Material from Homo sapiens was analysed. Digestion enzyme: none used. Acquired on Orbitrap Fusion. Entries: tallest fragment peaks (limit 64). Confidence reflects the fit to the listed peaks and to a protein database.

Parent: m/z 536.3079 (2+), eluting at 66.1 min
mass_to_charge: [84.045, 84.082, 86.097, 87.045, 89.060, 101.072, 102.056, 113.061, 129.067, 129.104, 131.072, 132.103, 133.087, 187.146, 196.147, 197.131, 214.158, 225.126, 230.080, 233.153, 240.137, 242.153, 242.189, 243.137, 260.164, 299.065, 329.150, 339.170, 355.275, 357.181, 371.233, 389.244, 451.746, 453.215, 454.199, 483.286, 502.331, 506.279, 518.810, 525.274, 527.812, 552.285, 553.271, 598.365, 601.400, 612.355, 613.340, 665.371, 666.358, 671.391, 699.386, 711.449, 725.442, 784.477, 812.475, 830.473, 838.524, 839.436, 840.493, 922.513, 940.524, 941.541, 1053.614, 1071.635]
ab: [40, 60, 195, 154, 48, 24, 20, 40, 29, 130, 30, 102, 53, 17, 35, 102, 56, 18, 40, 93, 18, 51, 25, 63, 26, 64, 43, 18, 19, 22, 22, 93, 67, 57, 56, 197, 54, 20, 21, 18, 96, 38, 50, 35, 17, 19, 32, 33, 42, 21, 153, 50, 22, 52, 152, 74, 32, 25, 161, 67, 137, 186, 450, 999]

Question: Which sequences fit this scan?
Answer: QINDVIKEI
Chance of being right: 99%
Competing matches: none in contention

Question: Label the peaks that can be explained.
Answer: E-H2O immonium = 84.045, K-NH3 immonium = 84.082, L/I immonium = 86.097, a1 = 101.072, E immonium = 102.056, y1 = 132.103, a2 = 214.158, b2-NH3 = 225.126, b2 = 242.153, y2-H2O = 243.137, internal-NDV = 329.150, b3-NH3 = 339.170, y3-H2O = 371.233, y3 = 389.244, b4-H2O = 453.215, b4-NH3 = 454.199, y4 = 502.331, b5-H2O = 552.285, b5-NH3 = 553.271, y5 = 601.400, b6-H2O = 665.371, b6-NH3 = 666.358, y7 = 830.473, b8-H2O = 922.513, b8 = 940.524
Likely interfering peptide: KIIQDIETI, 2+, precursor 536.82. Ions: y2 = 233.153, b2 = 242.189, b3 = 355.275, b5 = 598.365, b6 = 711.449, b7 = 840.493, b8 = 941.541